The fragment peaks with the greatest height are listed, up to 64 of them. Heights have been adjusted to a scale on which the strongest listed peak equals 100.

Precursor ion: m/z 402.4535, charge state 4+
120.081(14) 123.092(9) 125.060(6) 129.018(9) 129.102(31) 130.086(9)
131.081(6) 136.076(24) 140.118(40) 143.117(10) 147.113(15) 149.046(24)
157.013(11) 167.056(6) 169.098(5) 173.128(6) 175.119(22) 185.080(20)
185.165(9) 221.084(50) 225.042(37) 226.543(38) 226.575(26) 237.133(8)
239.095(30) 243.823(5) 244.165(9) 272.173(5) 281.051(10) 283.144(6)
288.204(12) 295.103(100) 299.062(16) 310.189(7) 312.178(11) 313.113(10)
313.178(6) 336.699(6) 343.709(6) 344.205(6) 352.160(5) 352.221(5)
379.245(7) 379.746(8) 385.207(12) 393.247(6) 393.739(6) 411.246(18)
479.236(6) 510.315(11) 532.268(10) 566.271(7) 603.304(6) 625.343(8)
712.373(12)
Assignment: IGGHGGLSTDSDVVHR (90%)
Modified residues: none
Monoisotopic mass: 1605.7859 Da
Explained intensity: 13%
Bond coverage: 7 of 15
Measured neutral mass: 1605.785 Da
Identified fragments: 175.119 -> y1 | 312.178 -> y2 | 411.246 -> y3 | 510.315 -> y4 | 625.343 -> y5 | 313.178 -> y5^2 | 712.373 -> y6 | 479.236 -> b6 | 143.117 -> a2

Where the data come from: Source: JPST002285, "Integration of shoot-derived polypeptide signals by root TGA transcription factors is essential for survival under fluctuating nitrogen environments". The biological material was derived from Arabidopsis thaliana. The enzyme used for digestion was trypsin. Spectra from Orbitrap Exploris 480, fragmentation method HCD.